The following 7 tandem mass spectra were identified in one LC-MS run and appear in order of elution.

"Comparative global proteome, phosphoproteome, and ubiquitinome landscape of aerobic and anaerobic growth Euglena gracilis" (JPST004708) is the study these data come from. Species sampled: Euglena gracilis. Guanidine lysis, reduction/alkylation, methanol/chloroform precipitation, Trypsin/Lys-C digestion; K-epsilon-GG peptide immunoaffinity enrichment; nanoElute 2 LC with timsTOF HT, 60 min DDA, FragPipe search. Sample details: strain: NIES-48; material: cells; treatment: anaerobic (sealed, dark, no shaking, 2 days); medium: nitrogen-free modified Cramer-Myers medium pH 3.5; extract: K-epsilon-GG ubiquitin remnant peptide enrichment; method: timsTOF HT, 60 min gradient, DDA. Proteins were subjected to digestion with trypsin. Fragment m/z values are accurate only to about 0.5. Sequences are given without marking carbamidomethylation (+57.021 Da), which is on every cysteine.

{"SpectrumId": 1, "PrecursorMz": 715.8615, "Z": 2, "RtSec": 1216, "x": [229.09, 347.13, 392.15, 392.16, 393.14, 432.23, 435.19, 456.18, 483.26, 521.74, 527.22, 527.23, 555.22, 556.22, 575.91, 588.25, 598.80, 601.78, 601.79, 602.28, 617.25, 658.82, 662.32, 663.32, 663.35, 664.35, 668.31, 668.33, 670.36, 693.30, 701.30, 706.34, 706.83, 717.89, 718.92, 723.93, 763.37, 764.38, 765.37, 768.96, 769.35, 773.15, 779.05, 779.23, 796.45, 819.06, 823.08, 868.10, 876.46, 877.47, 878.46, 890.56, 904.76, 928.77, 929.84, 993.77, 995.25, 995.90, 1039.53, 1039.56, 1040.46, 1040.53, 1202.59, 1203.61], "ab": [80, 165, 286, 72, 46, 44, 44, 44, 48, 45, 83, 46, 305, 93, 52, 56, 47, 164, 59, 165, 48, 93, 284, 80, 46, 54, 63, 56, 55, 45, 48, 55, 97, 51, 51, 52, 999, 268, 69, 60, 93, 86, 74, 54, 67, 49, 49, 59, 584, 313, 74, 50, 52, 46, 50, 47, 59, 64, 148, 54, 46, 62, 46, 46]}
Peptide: DIYYITGESK(gg)K - 0.95
Chemical formula: C64H99N15O22 | Bonds covered: 6 of 10 | Neutral mass: 1429.708 Da
Peak assignments: 662.32 is y5, 763.37 is y6, 876.46 is y7, 1039.53 is y8, 1202.59 is y9, 602.28 is y9++, 658.82 is y10++, 229.09 is b2, 392.15 is b3, 555.22 is b4, 668.31 is b5, 769.35 is b6, 588.25 is y4-NH3, 527.22 is a4, 706.83 is precursor-H2O++, 556.22 is b4 isotope, 663.32 is y5 isotope, 764.38 is y6 isotope, 877.47 is y7 isotope

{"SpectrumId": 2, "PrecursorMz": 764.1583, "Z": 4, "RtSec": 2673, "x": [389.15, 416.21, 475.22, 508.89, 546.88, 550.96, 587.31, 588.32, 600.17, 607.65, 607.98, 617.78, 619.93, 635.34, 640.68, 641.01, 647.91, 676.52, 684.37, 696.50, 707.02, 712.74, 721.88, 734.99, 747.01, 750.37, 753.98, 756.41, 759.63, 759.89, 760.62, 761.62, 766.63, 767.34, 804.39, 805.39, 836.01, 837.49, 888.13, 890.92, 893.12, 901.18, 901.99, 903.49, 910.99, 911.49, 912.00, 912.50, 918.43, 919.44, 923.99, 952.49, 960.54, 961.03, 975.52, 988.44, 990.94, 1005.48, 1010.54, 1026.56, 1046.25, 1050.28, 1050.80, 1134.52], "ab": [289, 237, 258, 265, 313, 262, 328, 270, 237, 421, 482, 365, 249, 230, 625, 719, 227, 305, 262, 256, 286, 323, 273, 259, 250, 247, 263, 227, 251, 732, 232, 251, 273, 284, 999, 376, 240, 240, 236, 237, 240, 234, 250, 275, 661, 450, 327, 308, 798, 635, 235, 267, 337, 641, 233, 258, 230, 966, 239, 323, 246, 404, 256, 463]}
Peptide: M(ox)QIFVKTLTGKTITLEVESNDTIDNVK - 0.90
Chemical formula: C133H225N33O46S | Bonds covered: 9 of 26 | Neutral mass: 3052.604 Da
Peak assignments: 475.22 is y4, 588.32 is y5, 804.39 is y7, 918.43 is y8, 1005.48 is y9, 1134.52 is y10, 389.15 is b3, 635.34 is b5, 910.99 is b16++, 607.98 is b16+++, 961.03 is b17++, 712.74 is b19+++, 901.99 is b16-H2O++, 640.68 is y17+++ or b17+++, 988.44 is y9-NH3 or y18++, 759.89 is precursor-H2O++++, 805.39 is y7 isotope

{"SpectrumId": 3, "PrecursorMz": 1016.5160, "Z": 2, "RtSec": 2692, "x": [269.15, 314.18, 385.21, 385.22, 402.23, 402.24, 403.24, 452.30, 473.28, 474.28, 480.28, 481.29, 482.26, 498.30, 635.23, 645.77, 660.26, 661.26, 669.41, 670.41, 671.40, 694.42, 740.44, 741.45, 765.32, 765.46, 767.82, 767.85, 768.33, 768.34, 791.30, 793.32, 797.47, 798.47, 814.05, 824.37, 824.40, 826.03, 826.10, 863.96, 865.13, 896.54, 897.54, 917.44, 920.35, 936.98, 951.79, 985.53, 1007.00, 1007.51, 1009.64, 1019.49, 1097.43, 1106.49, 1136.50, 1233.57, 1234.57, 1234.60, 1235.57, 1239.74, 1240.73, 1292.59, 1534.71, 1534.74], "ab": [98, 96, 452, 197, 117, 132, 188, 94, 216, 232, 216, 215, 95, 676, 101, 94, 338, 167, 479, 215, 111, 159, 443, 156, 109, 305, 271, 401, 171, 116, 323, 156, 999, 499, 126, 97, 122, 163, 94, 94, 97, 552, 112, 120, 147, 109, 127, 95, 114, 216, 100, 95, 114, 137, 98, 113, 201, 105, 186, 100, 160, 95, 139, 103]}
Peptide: ISLALPVAAVM(ox)NCADNTGAK - 0.90
Chemical formula: C85H146N24O29S2 | Bonds covered: 6 of 19 | Neutral mass: 2031.017 Da
Peak assignments: 1097.43 is y10, 1534.71 is y15, 767.85 is y15++, 824.40 is y16++, 314.18 is b3, 385.21 is b4, 498.30 is b5, 694.42 is b7, 765.46 is b8, 473.28 is y5-NH3, 480.28 is b5-H2O, 917.44 is b10-H2O, 1007.51 is precursor-H2O++

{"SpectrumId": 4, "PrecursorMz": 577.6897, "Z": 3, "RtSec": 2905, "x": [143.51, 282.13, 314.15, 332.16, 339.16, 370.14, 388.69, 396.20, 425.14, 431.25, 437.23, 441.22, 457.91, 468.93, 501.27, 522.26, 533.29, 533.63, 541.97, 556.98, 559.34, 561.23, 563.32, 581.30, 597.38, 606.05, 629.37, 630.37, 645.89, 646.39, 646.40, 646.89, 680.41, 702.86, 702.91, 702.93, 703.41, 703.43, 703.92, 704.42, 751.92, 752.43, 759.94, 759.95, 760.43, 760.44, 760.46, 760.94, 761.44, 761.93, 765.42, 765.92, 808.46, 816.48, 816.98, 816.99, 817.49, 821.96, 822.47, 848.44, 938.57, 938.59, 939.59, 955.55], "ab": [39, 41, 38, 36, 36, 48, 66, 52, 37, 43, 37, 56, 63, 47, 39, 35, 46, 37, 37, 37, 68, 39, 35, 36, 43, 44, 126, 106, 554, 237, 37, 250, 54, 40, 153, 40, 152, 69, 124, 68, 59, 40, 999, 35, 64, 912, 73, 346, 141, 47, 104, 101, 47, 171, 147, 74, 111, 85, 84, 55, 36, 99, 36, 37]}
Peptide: VLNNPVRPVLAILGGAK - 0.90
Chemical formula: C79H139N23O20 | Bonds covered: 8 of 16 | Neutral mass: 1730.047 Da
Peak assignments: 332.16 is y4, 629.37 is y7, 938.59 is y10, 597.38 is y12++, 645.89 is y13++, 702.91 is y14++, 759.94 is y15++, 816.48 is y16++, 441.22 is b4, 314.15 is y4-H2O, 765.42 is a7, 939.59 is y10 isotope

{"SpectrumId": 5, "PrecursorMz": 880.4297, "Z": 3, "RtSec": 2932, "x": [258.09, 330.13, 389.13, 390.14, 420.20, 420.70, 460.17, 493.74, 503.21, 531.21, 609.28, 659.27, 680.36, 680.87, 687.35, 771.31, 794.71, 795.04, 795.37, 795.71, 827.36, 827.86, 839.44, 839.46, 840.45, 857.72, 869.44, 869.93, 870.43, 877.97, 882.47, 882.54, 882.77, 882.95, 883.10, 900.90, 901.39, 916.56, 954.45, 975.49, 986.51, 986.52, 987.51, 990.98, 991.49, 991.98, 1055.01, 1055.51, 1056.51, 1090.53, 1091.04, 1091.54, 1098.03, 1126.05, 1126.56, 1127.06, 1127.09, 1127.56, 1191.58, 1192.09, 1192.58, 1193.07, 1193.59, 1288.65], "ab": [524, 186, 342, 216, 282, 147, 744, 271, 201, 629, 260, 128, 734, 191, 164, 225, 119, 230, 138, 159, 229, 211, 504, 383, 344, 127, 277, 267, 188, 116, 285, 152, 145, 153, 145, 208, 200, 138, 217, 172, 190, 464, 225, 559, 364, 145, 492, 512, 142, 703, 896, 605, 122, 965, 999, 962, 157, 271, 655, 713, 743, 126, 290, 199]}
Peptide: AWMAAQDQPHEQFIFPEEVLPR - 0.90
Chemical formula: C121H175N31O34S | Bonds covered: 9 of 21 | Neutral mass: 2638.267 Da
Peak assignments: 839.44 is y7, 420.20 is y7++, 986.52 is y8, 493.74 is y8++, 869.44 is y14++, 990.98 is y16++, 1055.51 is y17++, 1091.04 is y18++, 1126.56 is y19++, 1191.58 is y20++, 795.04 is y20+++, 258.09 is b2, 389.13 is b3, 460.17 is b4, 531.21 is b5, 659.27 is b6, 771.31 is b13++, 827.36 is b14++, 900.90 is b15++, 503.21 is a5, 987.51 is y8 isotope

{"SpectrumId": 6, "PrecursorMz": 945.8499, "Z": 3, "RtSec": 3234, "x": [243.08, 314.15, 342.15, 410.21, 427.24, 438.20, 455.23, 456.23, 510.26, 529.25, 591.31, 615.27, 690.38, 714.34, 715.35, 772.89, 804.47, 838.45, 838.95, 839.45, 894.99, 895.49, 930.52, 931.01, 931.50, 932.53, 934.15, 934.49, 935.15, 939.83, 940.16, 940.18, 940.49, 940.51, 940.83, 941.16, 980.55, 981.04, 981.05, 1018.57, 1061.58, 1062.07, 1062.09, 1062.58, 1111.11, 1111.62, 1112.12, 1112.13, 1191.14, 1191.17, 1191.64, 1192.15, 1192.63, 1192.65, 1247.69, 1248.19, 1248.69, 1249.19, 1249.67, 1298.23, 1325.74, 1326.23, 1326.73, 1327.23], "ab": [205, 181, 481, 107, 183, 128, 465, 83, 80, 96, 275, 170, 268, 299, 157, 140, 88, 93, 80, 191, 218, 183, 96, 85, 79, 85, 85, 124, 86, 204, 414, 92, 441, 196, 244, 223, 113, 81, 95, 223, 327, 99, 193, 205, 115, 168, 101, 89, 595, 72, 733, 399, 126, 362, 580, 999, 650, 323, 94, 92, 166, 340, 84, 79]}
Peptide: GQGVICVYVAIGQKASSVSQIVTTLEK - 0.99
Chemical formula: C124H211N33O40S | Bonds covered: 14 of 26 | Neutral mass: 2834.528 Da
Peak assignments: 591.31 is y5, 690.38 is y6, 1018.57 is y9, 838.45 is y16++, 894.99 is y17++, 930.52 is y18++, 980.55 is y19++, 1061.58 is y20++, 1111.62 is y21++, 1191.64 is y22++, 1247.69 is y23++, 1325.74 is y25++, 243.08 is b3, 342.15 is b4, 455.23 is b5, 615.27 is b6, 714.34 is b7, 772.89 is b15++, 438.20 is b5-NH3, 314.15 is a4, 427.24 is a5, 940.16 is precursor-H2O+++, 456.23 is b5 isotope, 715.35 is b7 isotope

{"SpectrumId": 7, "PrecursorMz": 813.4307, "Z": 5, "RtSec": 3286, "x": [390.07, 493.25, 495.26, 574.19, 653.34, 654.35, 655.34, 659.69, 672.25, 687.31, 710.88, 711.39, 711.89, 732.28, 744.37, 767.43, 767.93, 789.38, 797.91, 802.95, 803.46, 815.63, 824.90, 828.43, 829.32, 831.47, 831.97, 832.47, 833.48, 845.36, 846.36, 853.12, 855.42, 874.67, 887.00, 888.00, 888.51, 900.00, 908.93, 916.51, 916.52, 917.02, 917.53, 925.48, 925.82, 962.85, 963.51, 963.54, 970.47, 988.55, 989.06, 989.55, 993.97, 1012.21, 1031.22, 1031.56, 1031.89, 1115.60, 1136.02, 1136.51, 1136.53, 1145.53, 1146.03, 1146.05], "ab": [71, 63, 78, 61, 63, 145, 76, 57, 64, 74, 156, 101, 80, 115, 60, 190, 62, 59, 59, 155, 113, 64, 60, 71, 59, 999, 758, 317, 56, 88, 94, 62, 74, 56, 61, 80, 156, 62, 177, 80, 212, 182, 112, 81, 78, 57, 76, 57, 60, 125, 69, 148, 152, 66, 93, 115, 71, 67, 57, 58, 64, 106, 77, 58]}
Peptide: LADNCTGLQGFLAFHAVGGGTGSGLGALLLERLSVDYGKK - 0.90
Chemical formula: C180H288N50O55S | Bonds covered: 16 of 39 | Neutral mass: 4062.117 Da
Peak assignments: 495.26 is y4, 654.35 is y11++, 710.88 is y12++, 767.43 is y13++, 802.95 is y14++, 831.47 is y15++, 916.52 is y17++, 988.55 is y19++, 925.48 is y28+++, 1031.22 is y31+++, 574.19 is b5, 732.28 is b7, 845.36 is b8, 908.93 is b17++, 993.97 is b20++, 1145.53 is b24++, 828.43 is b8-NH3